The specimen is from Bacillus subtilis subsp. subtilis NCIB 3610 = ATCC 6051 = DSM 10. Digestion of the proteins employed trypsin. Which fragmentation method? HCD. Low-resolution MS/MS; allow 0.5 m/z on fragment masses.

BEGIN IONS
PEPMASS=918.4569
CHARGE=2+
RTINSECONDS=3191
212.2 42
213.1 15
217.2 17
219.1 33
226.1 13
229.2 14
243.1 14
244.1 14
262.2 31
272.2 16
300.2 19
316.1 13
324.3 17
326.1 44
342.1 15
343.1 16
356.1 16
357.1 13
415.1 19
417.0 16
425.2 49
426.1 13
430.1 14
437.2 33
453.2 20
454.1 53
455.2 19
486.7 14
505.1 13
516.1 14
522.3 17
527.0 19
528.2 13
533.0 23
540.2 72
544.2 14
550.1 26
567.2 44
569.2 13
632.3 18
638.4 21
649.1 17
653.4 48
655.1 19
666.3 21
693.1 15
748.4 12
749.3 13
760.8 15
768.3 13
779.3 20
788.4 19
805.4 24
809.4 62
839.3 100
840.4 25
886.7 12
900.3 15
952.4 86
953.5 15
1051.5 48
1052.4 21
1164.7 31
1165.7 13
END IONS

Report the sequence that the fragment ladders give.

The 2+ precursor ion, m/z 918.4569, has neutral mass 1834.899 Da.

Stepping through the y ions from the C-terminus, beginning from water plus a proton (19.018):
y2 262.2: +243.2 = perhaps D + K/Q, or E + N, or G + W, or R + S (order unknown)
y3 425.2: +163.0 = Y
y4 540.2: +115.0 = D
y5 653.4: +113.2 = L/I
y6 839.3: +185.9 = W
y7 952.4: +113.1 = L/I
y8 1051.5: +99.1 = V
y9 1164.7: +113.2 = L/I
Remaining mass between the last y ion and MH+: 671.2 = residues not identified by this step

b ladder, read from the N-terminal end, beginning with a proton (1.007):
b2 219.1: +218.1 = perhaps A + F, or A + M(+15.99), or M + S (order unknown)
b3 316.1: +97.0 = P
b4 430.1: +114.0 = N
b5 544.2: +114.1 = N

Given the precursor mass, the b ion at 544.2 and the y ion at 1164.7 break bonds that are 128.0 apart: K/Q

What the steps support is [218.1 Da]PNN(K/Q)LVLWLDY[243.2 Da]; they leave the rest open. L = Leu or Ile.

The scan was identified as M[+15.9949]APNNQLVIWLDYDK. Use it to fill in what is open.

218.1: M[+15.9949]A, 218.073 by calculation
243.2: DK, 243.122 by calculation
Whole peptide: calculated 1834.892 Da, measured 1834.899.

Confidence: 99%
Peaks accounted for: 219.1 b2, 244.1 y2-18, 262.2 y2, 316.1 b3, 425.2 y3, 426.1 y3 iso1, 430.1 b4, 540.2 y4, 544.2 b5, 653.4 y5, 768.3 b7-17, 809.4 y13^2, 839.3 y6, 840.4 y6 iso1, 952.4 y7, 953.5 y7 iso1, 1051.5 y8, 1052.4 y8 iso1, 1164.7 y9, 1165.7 y9 iso1